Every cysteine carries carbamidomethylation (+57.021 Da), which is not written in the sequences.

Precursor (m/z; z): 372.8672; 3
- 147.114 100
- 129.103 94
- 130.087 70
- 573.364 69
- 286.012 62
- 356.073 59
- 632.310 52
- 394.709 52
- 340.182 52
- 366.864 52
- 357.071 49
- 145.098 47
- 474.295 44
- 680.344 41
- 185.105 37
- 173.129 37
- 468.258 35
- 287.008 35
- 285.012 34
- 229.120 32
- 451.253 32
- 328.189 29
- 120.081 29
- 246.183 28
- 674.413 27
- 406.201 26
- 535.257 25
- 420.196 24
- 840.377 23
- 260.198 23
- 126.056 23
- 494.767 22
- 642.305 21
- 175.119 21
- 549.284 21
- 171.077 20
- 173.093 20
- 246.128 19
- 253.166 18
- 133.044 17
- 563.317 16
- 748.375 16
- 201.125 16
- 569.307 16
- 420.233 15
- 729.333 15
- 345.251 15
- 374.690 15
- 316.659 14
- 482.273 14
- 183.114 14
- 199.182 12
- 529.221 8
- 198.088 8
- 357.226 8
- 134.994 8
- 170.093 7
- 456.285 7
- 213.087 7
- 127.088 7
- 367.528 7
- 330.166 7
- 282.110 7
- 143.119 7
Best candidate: QSLRPDCIK (confidence 99%)
Mass error: +3.6 ppm | Bond coverage: 8 of 8 | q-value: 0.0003 | Residues the ladder does not order: none
Ions assigned:
  129.103 y1-H2O
  130.087 y1-NH3
  133.044 C(cam) immonium
  147.114 y1
  198.088 b2-H2O
  260.198 y2
  316.659 y5 2+
  340.182 b6-H2O 2+
  357.226 SLR internal
  366.864 precursor-H2O 3+
  394.709 y6 2+
  420.196 b7-H2O 2+
  420.233 y3
  451.253 y7 2+
  468.258 b4-NH3
  482.273 LRPD internal
  494.767 y8 2+
  529.221 RPDC internal
  535.257 y4
  632.310 y5
  680.344 b6-NH3
  840.377 b7-NH3

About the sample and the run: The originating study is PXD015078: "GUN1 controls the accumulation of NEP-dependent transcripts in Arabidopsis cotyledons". Sample from Arabidopsis thaliana. Experimental condition: strain: Col-0; genotype: wild type; material: seedlings (cotyledons); treatment: lincomycin; time: 6 days after sowing; extract: soluble protein fraction. Protease used: trypsin. Data acquired on Q Exactive.